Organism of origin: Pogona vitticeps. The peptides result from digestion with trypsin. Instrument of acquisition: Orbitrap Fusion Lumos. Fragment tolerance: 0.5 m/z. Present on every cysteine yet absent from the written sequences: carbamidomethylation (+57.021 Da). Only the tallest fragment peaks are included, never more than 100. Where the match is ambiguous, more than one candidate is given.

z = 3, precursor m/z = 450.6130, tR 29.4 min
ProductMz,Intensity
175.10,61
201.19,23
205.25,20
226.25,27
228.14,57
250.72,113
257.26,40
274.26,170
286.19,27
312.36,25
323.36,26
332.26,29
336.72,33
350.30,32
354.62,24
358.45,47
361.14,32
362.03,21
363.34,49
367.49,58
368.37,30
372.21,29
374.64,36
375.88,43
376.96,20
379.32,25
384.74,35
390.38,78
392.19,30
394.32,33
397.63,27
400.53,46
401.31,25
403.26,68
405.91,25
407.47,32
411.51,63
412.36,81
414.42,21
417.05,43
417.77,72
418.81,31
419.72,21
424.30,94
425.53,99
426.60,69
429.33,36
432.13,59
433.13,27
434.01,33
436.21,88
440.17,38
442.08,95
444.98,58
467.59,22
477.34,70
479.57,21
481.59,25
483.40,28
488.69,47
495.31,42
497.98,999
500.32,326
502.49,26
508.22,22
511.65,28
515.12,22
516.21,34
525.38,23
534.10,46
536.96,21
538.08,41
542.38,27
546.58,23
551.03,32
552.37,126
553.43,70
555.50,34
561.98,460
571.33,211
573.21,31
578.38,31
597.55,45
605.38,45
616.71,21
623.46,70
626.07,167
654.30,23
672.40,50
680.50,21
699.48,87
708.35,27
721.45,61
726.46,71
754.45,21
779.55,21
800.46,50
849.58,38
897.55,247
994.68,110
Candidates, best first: {"VKKPPTKAPEVR": 0.99}
Matched intensity: 47%
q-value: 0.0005
From protein: Titin (TTN, A0ABM5EUM0)
Species: Pogona vitticeps
Observed mass: 1348.817 Da
Ions assigned: 175.10 = y1, 250.72 = y4++, 274.26 = y2, 403.26 = y3, 497.98 = y9++, 500.32 = y4, 561.98 = y10++, 571.33 = y5, 626.07 = y11++, 699.48 = y6, 779.55 = b7, 800.46 = y7, 897.55 = y8, 994.68 = y9